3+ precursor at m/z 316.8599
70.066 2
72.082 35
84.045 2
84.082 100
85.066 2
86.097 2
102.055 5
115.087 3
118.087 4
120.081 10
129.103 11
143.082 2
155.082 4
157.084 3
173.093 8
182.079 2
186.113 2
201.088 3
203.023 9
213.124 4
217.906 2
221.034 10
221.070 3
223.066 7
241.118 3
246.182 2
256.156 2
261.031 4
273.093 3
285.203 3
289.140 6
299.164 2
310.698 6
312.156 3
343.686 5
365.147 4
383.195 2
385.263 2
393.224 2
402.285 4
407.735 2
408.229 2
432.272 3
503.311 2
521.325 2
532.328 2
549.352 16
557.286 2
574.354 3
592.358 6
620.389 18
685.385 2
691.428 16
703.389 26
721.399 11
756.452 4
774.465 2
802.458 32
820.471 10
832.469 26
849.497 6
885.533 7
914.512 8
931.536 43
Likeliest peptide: KEAAFRKV
Probability correct: 0.99
Could also be: nothing close
Modifications: none
Error: +2.8 ppm
Share of listed intensity explained: 58%
Backbone bonds with an ion: 7 of 7
From protein: E3 ubiquitin-protein ligase HERC2 (HERC2, O95714)
Location: 4396-4403
Taxon: Homo sapiens
Order not fixed by the main ion series: none
Peak annotations: 118.087 [y1] | 246.182 [y2] | 402.285 [y3] | 549.352 [y4] | 620.389 [y5] | 310.698 [y5^2] | 691.428 [y6] | 820.471 [y7] | 703.389 [b6] | 532.328 [y4-NH3] | 802.458 [y7-H2O] | 241.118 [b2-NH3] | 312.156 [b3-NH3] | 383.195 [b4-NH3] | 685.385 [b6-H2O] | 343.686 [b6-NH3^2] | 407.735 [b7-NH3^2] | 432.272 [FRK internal] | 503.311 [AFRK internal] | 72.082 [imm(V)] | 84.045 [imm(E-H2O)] | 84.082 [imm(K-NH3)] | 102.055 [imm(E)] | 120.081 [imm(F)]

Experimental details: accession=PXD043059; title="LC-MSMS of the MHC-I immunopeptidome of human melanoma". Material from Homo sapiens was analysed. Sample details: extract: MHC class I immunoprecipitated peptides. Proteolytic digestion was not part of the sample preparation. Spectra were acquired on orbitrap.